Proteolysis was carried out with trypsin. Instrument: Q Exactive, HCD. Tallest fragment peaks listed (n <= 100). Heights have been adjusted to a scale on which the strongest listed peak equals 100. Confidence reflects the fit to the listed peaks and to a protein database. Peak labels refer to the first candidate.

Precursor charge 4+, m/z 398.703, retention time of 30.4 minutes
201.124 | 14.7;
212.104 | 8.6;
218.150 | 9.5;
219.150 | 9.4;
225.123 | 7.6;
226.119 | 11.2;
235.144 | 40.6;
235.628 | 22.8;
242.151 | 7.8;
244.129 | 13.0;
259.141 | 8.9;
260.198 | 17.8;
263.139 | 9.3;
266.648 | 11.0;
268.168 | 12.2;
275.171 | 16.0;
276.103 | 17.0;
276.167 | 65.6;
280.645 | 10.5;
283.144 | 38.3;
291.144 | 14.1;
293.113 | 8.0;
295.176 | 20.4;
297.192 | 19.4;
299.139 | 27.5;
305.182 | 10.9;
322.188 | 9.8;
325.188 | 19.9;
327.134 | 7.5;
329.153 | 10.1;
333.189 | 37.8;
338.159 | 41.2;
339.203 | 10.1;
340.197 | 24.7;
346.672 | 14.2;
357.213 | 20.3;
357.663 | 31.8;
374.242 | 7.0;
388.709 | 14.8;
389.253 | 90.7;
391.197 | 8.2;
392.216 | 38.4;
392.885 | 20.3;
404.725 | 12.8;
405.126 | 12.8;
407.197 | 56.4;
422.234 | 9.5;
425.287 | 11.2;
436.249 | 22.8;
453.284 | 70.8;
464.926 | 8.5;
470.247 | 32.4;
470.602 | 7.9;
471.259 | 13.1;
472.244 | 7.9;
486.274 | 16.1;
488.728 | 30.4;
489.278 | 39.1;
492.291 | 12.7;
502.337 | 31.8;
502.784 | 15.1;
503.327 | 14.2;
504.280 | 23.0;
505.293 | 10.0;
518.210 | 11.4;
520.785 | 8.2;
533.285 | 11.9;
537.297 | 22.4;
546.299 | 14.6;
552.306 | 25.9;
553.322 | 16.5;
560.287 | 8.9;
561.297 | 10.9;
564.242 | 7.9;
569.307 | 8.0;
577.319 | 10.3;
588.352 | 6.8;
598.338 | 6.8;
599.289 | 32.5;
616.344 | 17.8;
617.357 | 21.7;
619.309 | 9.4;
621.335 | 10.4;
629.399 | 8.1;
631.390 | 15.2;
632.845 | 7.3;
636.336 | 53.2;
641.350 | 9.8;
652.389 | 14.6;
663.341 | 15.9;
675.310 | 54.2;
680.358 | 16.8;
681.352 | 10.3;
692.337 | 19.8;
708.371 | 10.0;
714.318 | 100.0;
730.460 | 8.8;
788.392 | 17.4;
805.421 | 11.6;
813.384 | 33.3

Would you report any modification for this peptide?
No.

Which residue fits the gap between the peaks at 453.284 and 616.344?
The distance between the peaks is 163.060, which fits the residue mass of tyrosine (Y), 163.063.

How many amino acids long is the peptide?
A total of 14 residues.

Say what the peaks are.
276.17: y2, 333.19: y3, 470.25: y4, 235.63: y4(2+), 599.29: y5, 714.32: y6, 357.66: y6(2+), 813.38: y7, 407.20: y7(2+), 488.73: y8(2+), 340.20: b4, 453.28: b5, 616.34: b6, 259.14: y2-17, 291.14: y5-18(2+), 322.19: b4-18, 598.34: b6-18, 425.29: a5, 588.35: a6, 212.10: int(GPG), 268.17: int(PGL), 325.19: int(GPGL)

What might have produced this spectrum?
KGPGLYYVDEHGTR (prob. 0.99)

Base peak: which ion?
It is y6 at m/z 714.318: the last 6 residues (DEHGTR), charge 1+.

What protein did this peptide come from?
Proteasome subunit beta type-8 (PSMB8, P28062), residues 179 to 192.